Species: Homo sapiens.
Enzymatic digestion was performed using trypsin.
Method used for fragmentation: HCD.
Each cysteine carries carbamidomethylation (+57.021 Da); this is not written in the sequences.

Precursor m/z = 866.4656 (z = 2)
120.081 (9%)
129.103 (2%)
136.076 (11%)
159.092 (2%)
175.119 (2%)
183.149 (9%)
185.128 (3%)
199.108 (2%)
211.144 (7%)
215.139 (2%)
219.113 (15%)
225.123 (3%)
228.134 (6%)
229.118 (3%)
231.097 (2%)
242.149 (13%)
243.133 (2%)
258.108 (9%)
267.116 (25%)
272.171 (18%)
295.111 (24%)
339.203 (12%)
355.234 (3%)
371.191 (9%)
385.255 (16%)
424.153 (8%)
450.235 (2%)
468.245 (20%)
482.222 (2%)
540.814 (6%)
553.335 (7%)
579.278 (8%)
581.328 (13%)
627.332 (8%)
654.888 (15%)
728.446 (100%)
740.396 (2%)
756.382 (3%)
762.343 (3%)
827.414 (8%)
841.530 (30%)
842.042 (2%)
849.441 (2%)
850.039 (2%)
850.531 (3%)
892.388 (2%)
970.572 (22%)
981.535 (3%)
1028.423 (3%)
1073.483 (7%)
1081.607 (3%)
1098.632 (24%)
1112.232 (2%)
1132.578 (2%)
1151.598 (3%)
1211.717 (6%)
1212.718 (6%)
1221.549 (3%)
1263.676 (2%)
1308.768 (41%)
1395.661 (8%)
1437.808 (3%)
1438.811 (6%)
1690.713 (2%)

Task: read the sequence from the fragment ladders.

The precursor at m/z 866.4656, charge 2+, has a neutral mass of 1730.917 Da.

y series from the C-terminal end, starting value H2O + H+ (19.018):
y1 175.119: +156.101 = R
y2 272.171: +97.052 = P
y3 385.255: +113.084 = L/I
y 728.446: +343.191 = unidentified residues
y 841.530: +113.084 = L/I
y 970.572: +129.042 = E
y 1098.632: +128.060 = Q
y 1211.717: +113.085 = L/I
y 1308.768: +97.051 = P
y 1437.808: +129.040 = E
Going from the last y ion to the whole peptide (MH+): 294.12 = tentatively F + M(+15.99), or M + Y, order unknown

The b series goes from the N-terminus, and its starting value is a proton (1.007):
b2 295.111: +294.104 = tentatively F + M(+15.99), or M + Y, order unknown
b3 424.153: +129.042 = E
b 762.343: +338.190 = unidentified residues

Putting the steps together: (294.104 Da)EPLQEL(343.191 Da)LPR. This is not a full sequence. L stands for leucine or isoleucine, which have the same mass.

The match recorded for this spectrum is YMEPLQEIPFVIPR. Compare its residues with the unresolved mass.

294.104 = YM (calculated 294.104)
343.191 = PFV (calculated 343.190)
Calculated mass 1730.907 Da; observed 1730.917 Da.

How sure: high
Annotation: 120.081 [imm(F)], 136.076 [imm(Y)], 175.119 [y1+], 183.149 [int. PL-CO], 211.144 [int. PL], 215.139 [int. EI-CO], 225.123 [int. EI-H2O], 242.149 [int. LQ], 243.133 [int. EI], 258.108 [int. QE], 267.116 [a2+], 272.171 [y2+], 295.111 [b2+], 339.203 [int. PLQ], 371.191 [int. LQE], 385.255 [y3+], 424.153 [b3+], 468.245 [int. EPLQ], 540.814 [y9-H2O++], 581.328 [int. PLQEI], 654.888 [y11++], 728.446 [y6+], 762.343 [b6+], 841.530 [y7+], 970.572 [y8+], 1081.607 [y9-NH3+], 1098.632 [y9+], 1211.717 [y10+], 1212.718 [y10+ isotope], 1308.768 [y11+], 1437.808 [y12+]